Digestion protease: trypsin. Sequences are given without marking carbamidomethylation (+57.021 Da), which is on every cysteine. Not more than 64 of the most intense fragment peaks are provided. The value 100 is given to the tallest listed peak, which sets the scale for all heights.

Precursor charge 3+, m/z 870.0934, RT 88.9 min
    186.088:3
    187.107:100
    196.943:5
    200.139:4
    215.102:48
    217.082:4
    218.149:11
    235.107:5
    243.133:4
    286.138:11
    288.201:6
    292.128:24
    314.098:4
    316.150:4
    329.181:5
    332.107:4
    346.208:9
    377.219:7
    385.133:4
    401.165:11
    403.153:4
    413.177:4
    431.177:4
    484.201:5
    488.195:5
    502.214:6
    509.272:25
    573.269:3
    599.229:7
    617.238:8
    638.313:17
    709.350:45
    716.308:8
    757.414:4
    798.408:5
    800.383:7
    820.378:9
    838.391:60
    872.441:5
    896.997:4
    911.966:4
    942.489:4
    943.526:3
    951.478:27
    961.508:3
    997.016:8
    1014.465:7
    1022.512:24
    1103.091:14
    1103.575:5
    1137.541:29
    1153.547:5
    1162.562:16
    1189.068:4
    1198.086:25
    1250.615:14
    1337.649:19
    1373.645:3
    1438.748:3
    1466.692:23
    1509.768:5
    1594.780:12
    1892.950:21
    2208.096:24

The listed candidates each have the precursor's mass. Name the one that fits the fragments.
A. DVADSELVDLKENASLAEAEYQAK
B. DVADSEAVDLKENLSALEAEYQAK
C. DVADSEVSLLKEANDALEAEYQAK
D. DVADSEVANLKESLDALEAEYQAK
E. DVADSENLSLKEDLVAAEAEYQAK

Candidate D: DVADSEVANLKESLDALEAEYQAK.

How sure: 0.99
Peak assignments: [(218.149, "y2"), (346.208, "y3"), (509.272, "y4"), (638.313, "y5"), (709.350, "y6"), (838.391, "y7"), (951.478, "y8"), (1022.512, "y9"), (1137.541, "y10"), (1250.615, "y11"), (1337.649, "y12"), (1466.692, "y13"), (1594.780, "y14"), (1892.950, "y17"), (2208.096, "y20"), (215.102, "b2"), (286.138, "b3"), (401.165, "b4"), (488.195, "b5"), (617.238, "b6"), (716.308, "b7"), (1014.465, "b10"), (200.139, "y2-H2O"), (329.181, "y3-NH3"), (820.378, "y7-H2O"), (1153.547, "y21-NH3++"), (1189.068, "y22-NH3++"), (599.229, "b6-H2O"), (187.107, "a2"), (186.088, "int. AN"), (217.082, "int. SE"), (243.133, "int. LE"), (292.128, "int. YQ"), (314.098, "int. DSE-H2O"), (316.150, "int. SEV"), (332.107, "int. DSE"), (431.177, "int. DSEV")]